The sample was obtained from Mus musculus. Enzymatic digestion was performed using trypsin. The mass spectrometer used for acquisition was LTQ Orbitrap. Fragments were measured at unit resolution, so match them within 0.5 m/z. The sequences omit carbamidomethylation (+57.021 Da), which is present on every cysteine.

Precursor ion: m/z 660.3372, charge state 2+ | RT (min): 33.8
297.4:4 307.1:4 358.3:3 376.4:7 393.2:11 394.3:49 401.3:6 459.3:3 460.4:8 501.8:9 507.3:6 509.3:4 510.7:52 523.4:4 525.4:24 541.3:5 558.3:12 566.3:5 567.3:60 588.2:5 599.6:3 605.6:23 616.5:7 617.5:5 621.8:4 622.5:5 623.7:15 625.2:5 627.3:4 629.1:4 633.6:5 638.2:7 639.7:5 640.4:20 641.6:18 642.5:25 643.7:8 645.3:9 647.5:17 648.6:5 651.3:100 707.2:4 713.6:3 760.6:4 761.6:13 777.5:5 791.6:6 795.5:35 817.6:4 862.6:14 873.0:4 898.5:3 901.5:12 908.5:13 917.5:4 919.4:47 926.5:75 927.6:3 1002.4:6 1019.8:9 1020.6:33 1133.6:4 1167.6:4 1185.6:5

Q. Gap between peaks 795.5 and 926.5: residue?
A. The peaks are 131.0 apart, matching methionine (M) with residue mass 131.0.

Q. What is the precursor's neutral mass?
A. The calculation (m/z − 1.00728) × 2 returns 1318.660 Da.

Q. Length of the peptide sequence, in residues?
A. The peptide is 13 residues long.

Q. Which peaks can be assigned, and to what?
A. 394.3 y_4 | 525.4 y_5 | 761.6 y_7 | 862.6 y_8 | 919.4 y_9 | 460.4 y_9++ | 1020.6 y_10 | 510.7 y_10++ | 1133.6 y_11 | 567.3 y_11++ | 401.3 b_4 | 795.5 b_8 | 926.5 b_9 | 1167.6 b_12 | 376.4 y_4-H2O | 507.3 y_5-H2O | 901.5 y_9-H2O | 501.8 y_10-H2O++ | 541.3 b_6-H2O | 640.4 b_7-H2O | 777.5 b_8-H2O | 908.5 b_9-H2O | 898.5 a_9 | 651.3 precursor-H2O++ | 927.6 b_9 iso1

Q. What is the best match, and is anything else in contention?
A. GEITGTVHMPSGK(+6.02)
Confidence in the match: 0.99

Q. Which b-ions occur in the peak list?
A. b4, b8, b9 and b12.

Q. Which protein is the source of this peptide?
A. Filamin-B (Flnb, Q80X90), residues 1758 to 1770.

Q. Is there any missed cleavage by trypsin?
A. None present.